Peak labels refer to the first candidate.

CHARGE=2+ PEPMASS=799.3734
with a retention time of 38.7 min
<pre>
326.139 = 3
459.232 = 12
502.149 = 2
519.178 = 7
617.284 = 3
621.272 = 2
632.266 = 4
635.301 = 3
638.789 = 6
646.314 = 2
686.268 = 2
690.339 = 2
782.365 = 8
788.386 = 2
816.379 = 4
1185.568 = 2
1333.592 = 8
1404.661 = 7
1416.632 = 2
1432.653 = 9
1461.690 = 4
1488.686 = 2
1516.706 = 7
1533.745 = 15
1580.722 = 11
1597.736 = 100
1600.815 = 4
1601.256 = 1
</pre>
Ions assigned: 326.139: b4-CH4SO, 459.232: y4, 502.149: b5-NH3, 519.178: b5, 632.266: b6, 638.789: b11++, 686.268: b7-NH3, 690.339: y12++, 782.365: y6, 788.386: a8, 816.379: b8, 1333.592: b12, 1404.661: a13, 1432.653: b13, 1597.736: p
Sequence: M[Oxidation]AGNELAIHWHGVF
Est. probability: 0.99
Mods: oxidation on M1
Chemical formula: C73H104N20O19S
Calculated monoisotopic mass: 1596.7507 Da
Explained intensity: 75%
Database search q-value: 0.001
Order not fixed by the main ion series: M1-A2, G3-E5, A7-I8, H9-W10

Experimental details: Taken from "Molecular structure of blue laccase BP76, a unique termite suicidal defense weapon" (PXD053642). Species of origin: Neocapritermes taracua. The study determines the structure of the native blue laccase BP76 that termite workers store externally for suicidal colony defence. A single LC-MS/MS run of digested purified protein was used to characterise the modification product of a K189–C292 crosslink and to confirm suspected sequence mutations. Conditions of this sample: material: purified blue laccase BP76 protein; extract: LysC and trypsin digest. Proteins were proteolysed with trypsin. Note that the instrument was timsTOF SCP.